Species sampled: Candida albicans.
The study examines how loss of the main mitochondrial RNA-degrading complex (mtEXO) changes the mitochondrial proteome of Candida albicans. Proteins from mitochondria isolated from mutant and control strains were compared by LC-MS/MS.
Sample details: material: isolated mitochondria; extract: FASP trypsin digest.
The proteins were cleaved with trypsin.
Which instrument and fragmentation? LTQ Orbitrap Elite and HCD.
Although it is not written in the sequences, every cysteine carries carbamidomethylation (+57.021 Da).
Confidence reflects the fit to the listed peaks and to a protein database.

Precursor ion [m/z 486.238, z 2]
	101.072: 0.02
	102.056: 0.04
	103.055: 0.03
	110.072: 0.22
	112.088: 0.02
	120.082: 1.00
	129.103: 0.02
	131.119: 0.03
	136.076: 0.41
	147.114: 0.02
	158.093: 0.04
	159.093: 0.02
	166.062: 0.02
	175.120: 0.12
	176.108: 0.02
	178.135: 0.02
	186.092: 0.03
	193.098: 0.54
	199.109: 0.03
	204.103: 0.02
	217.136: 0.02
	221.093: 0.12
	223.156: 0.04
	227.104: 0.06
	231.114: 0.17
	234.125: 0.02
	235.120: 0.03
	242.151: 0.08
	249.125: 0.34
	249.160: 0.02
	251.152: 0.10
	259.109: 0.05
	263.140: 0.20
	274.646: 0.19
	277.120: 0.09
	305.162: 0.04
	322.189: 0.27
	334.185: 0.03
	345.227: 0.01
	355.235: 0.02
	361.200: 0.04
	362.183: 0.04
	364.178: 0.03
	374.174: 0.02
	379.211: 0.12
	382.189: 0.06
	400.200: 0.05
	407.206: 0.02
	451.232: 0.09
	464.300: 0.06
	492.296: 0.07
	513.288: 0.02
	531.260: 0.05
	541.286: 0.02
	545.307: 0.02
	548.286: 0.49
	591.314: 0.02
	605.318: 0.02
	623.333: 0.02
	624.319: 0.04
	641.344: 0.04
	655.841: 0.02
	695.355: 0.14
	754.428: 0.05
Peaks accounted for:
  175.120 y_1
  322.189 y_2
  451.232 y_3
  548.286 y_4
  274.646 y_4^2
  695.355 y_5
  277.120 b_2
  158.093 y_1-NH3
  305.162 y_2-NH3
  531.260 y_4-NH3
  259.109 b_2-H2O
  102.056 a_1
  249.125 a_2
  199.109 internal PE-CO
  227.104 internal PE
  374.174 internal FPE
  112.088 immonium R-NH3
  120.082 immonium F
Assignment: EFFPEFR 99%
Modifications: none
Monoisotopic mass: 970.4549 Da
Protein match: C-22 sterol desaturase ERG5 (ERG5, G1UB11)
Position in protein: 186-192
Protein's organism: Candida albicans